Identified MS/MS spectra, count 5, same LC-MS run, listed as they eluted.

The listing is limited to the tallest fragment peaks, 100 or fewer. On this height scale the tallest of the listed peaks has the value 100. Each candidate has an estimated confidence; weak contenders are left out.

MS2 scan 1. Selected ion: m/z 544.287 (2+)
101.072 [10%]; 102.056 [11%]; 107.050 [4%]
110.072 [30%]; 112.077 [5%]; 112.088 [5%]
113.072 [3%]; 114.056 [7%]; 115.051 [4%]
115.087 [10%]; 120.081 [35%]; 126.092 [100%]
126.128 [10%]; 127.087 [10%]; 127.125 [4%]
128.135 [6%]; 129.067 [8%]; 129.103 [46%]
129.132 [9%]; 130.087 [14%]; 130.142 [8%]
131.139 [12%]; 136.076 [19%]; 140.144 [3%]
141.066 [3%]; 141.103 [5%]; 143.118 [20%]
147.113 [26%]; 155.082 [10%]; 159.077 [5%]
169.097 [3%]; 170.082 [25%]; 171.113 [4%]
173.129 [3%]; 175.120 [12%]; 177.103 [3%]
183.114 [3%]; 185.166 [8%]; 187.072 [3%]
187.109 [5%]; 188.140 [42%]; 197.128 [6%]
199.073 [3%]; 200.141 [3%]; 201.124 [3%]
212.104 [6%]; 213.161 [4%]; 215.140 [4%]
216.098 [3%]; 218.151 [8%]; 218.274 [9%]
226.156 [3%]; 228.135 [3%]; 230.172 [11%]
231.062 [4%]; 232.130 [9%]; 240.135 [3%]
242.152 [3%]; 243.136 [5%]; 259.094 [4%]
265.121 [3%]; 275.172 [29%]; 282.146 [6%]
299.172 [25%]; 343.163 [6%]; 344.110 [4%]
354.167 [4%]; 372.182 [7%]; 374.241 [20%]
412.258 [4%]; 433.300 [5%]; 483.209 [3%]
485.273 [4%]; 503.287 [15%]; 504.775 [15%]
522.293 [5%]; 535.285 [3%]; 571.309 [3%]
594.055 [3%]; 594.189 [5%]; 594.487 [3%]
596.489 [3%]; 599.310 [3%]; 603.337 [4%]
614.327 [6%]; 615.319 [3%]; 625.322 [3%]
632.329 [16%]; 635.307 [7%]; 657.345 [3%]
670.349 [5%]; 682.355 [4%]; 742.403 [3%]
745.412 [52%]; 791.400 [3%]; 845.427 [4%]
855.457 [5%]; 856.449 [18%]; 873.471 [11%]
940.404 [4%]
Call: K[Malonyl]QLEEVGAK
How sure: 99%
Peaks accounted for: 101.072 immonium Q; 102.056 immonium E; 129.103 y_1-H2O; 130.087 y_1-NH3; 147.113 y_1; 187.109 a_1; 200.141 y_2-H2O; 201.124 y_2-NH3; 218.151 y_2; 228.135 internal VGA; 275.172 y_3; 343.163 b_2; 354.167 internal LEE-H2O; 372.182 internal LEE; 374.241 y_4; 485.273 y_5-H2O; 503.287 y_5; 535.285 precursor-H2O++; 632.329 y_6; 745.412 y_7; 855.457 y_8-H2O; 856.449 y_8-NH3; 873.471 y_8

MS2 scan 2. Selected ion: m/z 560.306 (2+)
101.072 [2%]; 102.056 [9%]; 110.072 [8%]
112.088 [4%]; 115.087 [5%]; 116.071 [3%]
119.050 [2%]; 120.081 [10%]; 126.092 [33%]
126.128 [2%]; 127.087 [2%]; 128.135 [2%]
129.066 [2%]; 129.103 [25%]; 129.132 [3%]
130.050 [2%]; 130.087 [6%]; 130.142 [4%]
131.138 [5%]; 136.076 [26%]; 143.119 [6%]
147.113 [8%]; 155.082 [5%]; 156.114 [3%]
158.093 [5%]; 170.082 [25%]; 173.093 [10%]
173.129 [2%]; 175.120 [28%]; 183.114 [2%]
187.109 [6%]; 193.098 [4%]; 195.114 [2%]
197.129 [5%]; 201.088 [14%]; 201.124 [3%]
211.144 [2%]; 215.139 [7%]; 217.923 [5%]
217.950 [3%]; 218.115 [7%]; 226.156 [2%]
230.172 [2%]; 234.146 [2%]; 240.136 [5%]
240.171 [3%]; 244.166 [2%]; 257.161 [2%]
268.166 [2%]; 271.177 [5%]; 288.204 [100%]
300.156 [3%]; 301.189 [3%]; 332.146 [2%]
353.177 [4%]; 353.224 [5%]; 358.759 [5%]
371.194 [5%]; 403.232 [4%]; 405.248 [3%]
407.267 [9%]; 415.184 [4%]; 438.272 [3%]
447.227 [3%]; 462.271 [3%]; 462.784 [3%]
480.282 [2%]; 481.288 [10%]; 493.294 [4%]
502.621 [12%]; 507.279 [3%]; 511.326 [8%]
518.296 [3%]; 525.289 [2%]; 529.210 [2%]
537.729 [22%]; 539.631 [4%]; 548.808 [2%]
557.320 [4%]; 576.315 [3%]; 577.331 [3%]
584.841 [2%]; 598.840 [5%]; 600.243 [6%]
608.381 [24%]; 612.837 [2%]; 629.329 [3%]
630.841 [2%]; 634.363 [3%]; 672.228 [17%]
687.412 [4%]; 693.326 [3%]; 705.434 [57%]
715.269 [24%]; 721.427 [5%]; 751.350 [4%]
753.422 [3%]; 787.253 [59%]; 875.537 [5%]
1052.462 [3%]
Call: AEK[Malonyl]PPPIGPK
How sure: 99%
Peaks accounted for: 102.056 immonium E; 129.103 y_1-H2O; 130.087 y_1-NH3; 147.113 y_1; 173.093 a_2; 201.088 b_2; 226.156 y_2-H2O; 244.166 y_2; 301.189 y_3; 353.224 y_7++; 415.184 b_3; 511.326 y_5; 608.381 y_6; 705.434 y_7

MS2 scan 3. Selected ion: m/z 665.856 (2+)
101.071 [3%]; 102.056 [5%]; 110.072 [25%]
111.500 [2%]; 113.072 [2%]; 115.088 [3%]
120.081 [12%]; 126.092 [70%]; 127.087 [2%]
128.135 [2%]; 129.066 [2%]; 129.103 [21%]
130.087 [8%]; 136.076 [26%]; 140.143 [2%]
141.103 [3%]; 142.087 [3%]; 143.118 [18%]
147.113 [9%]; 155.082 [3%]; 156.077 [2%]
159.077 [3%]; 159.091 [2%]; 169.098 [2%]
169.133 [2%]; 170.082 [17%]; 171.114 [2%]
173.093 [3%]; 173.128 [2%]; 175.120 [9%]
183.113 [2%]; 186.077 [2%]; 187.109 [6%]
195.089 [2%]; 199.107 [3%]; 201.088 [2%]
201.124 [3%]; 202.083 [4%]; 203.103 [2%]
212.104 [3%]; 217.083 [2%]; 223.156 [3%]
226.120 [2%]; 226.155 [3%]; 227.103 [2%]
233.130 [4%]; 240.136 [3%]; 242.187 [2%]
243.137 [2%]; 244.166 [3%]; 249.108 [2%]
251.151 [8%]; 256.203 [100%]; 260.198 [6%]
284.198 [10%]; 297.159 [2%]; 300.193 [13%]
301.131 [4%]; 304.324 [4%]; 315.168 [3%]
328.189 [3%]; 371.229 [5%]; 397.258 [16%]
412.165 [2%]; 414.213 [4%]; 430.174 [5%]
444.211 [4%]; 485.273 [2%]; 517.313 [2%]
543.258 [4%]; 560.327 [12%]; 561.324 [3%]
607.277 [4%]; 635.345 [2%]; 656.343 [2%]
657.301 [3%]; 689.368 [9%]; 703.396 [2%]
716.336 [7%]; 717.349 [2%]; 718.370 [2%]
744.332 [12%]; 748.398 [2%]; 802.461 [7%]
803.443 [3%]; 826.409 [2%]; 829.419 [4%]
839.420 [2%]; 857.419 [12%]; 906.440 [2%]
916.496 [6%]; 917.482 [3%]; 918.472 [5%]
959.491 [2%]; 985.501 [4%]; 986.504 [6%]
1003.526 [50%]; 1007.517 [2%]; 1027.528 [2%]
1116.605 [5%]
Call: K[Malonyl]ISNIEYHLK
How sure: 99%
Peaks accounted for: 102.056 immonium E; 110.072 immonium H; 129.103 y_1-H2O; 130.087 y_1-NH3; 136.076 immonium Y; 147.113 y_1; 187.109 a_1; 242.187 y_2-H2O; 260.198 y_2; 297.159 internal ISN-H2O; 300.193 a_2; 315.168 internal ISN; 328.189 b_2; 397.258 y_3; 412.165 internal EYH-H2O; 414.213 internal YHL; 430.174 internal EYH; 444.211 internal SNIE; 543.258 internal IEYH; 560.327 y_4; 561.324 y_4 iso1; 689.368 y_5; 916.496 y_7; 986.504 y_8-NH3; 1003.526 y_8; 1116.605 y_9

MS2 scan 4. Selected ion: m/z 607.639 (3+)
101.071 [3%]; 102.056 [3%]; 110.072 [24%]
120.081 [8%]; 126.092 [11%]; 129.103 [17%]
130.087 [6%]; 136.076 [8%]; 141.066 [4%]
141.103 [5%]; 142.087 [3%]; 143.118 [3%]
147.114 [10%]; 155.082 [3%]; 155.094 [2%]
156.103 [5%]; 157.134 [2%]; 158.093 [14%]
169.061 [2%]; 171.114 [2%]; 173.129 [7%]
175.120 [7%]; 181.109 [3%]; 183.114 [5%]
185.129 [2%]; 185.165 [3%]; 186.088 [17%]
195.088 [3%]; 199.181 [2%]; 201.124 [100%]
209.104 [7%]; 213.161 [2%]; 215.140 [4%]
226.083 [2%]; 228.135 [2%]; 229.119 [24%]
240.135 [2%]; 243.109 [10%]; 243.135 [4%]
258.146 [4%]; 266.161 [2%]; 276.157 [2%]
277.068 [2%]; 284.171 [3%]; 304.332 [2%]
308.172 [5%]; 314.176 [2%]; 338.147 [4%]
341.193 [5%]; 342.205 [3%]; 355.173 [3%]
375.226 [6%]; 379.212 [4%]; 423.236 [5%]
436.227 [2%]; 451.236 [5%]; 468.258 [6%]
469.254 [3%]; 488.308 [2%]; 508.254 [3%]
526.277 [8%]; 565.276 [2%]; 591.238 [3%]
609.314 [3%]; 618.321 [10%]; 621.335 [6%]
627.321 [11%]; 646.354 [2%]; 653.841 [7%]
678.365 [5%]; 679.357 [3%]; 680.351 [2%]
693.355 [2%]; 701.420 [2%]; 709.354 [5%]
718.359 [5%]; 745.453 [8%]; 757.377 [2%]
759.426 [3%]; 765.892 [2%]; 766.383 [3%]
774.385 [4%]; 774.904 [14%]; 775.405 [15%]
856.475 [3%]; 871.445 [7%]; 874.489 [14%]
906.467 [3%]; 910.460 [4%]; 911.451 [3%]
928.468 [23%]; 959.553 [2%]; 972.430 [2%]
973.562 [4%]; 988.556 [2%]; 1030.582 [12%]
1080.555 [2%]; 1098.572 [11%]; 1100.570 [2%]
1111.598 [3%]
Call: DILEAHK[Malonyl]GPFTGQGHK
How sure: 99%
Peaks accounted for: 101.071 immonium Q; 102.056 immonium E; 110.072 immonium H; 120.081 immonium F; 129.103 y_1-H2O; 130.087 y_1-NH3; 147.114 y_1; 155.082 internal GP; 158.093 internal GQ-CO; 181.109 internal AH-CO; 186.088 internal GQ; 195.088 internal GH; 201.124 a_2; 209.104 internal AH; 215.140 internal LE-CO; 229.119 b_2; 243.109 internal GQG; 243.135 internal LE; 266.161 y_2-H2O; 284.171 y_2; 314.176 internal LEA; 338.147 internal EAH; 341.193 y_3; 342.205 b_3; 436.227 y_8++; 451.236 y_4-H2O; 469.254 y_4; 526.277 y_5; 609.314 y_6-H2O; 627.321 y_6; 757.377 y_7-NH3; 774.385 y_7; 871.445 y_8; 910.460 y_9-H2O; 911.451 y_9-NH3; 928.468 y_9

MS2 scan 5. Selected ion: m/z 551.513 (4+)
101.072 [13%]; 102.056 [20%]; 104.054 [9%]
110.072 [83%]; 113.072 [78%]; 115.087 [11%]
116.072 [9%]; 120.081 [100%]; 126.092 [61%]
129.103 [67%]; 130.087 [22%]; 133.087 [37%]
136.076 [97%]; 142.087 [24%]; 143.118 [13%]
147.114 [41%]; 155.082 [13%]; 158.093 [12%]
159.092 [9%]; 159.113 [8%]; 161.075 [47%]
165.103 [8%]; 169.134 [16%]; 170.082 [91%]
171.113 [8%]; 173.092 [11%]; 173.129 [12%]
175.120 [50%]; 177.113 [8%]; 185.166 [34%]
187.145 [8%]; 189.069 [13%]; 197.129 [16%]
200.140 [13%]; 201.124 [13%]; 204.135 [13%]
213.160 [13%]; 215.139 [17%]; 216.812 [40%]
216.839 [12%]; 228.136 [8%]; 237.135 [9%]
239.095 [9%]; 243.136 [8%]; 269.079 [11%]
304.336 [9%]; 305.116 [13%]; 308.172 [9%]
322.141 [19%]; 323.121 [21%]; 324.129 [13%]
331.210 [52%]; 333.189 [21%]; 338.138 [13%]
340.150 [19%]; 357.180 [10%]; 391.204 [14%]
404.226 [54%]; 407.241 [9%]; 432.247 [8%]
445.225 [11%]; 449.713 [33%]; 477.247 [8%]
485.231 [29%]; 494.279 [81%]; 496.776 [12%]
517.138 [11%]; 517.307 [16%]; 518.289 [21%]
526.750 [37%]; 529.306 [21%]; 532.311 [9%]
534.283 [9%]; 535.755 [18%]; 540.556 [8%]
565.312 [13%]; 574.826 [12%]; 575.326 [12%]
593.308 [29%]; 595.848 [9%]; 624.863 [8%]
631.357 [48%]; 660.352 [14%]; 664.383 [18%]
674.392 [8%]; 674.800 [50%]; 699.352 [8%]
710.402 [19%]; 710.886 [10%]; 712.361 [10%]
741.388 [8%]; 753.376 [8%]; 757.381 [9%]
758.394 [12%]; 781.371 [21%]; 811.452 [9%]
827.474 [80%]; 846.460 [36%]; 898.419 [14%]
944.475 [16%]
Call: AYRPSHADATYDFK[Malonyl]YGVR
How sure: 99%
Peaks accounted for: 110.072 immonium H; 120.081 immonium F; 136.076 immonium Y; 158.093 y_1-NH3; 175.120 y_1; 324.129 internal HAD; 331.210 y_3; 391.204 b_3; 449.713 b_8++; 477.247 y_4-NH3; 485.231 b_9++; 494.279 y_4; 526.750 b_10-H2O++; 535.755 b_10++; 674.800 b_12++; 712.361 b_6; 898.419 b_8

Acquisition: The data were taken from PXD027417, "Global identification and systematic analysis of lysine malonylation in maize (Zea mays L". Sample from Zea mays. Sample details: strain: Qingnong-11; material: young leaves; time: four-leaf stage; setting: greenhouse, 25 °C; extract: anti-malonyllysine antibody enrichment of tryptic peptides. The peptides come from proteins digested with trypsin. The fragmentation method was HCD, and the measurements were made on Q Exactive Plus.